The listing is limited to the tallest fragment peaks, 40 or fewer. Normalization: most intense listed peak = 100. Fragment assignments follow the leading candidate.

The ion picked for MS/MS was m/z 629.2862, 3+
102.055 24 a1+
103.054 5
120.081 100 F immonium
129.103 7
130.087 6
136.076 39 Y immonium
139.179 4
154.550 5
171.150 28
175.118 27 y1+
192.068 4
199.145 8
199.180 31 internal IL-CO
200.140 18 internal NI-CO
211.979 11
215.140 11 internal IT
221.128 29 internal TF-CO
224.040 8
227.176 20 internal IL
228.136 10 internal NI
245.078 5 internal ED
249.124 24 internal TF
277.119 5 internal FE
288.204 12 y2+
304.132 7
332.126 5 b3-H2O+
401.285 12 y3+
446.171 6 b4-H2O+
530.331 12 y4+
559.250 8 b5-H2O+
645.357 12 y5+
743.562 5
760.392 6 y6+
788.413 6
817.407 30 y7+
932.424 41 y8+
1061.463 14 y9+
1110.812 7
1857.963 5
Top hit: EGYNITFEDGDDEILR
P(correct): 0.99
Modified residues: none; Elemental formula: C81H120N20O32; Monoisotopic mass: 1884.8378 Da; Mass error: -0.5 ppm; Backbone bonds with an ion: 9 of 15; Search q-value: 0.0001; Measured neutral mass: 1884.837 Da; Order not shown by the fragments: E1-F7

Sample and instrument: Sample from Bacillus subtilis subsp. subtilis str. 168. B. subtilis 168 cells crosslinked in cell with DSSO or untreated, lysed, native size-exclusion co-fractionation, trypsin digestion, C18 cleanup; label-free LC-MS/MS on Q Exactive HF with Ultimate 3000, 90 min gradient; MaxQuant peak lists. Sample details: strain: 168. Proteins were subjected to digestion with trypsin.